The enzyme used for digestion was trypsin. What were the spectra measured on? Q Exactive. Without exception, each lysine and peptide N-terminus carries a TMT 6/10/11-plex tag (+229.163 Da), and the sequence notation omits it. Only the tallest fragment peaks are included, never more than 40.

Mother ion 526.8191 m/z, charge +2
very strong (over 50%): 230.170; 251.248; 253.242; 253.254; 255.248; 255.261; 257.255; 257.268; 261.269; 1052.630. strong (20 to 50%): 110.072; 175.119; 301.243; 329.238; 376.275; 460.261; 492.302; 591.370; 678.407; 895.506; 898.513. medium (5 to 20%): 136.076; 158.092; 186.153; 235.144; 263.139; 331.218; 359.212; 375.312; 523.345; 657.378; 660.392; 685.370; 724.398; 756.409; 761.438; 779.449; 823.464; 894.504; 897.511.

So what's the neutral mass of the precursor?
1051.624 Da, where the mass equals 2 times (m/z − 1.00728).

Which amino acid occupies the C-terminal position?
The residue is arginine (R).

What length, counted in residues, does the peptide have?
The peptide has 7 residues.

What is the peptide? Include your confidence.
VYVSTVR (prob. 99%)

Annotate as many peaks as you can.
136.076 -> imm. Y, 158.092 -> y1-NH3, 175.119 -> y1, 230.170 -> tag ion, 301.243 -> a1, 329.238 -> b1, 492.302 -> b2, 591.370 -> b3, 660.392 -> b4-H2O, 678.407 -> b4, 724.398 -> y6, 761.438 -> b5-H2O, 779.449 -> b5, 1052.630 -> precursor

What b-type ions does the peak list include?
b1, b2, b3, b4 and b5.

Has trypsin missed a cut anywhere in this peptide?
Missed sites: 0.

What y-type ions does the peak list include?
y1 and y6.

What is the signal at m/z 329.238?
The ion at m/z 329.238 is b1, corresponding to the first residue (V), charge 1+.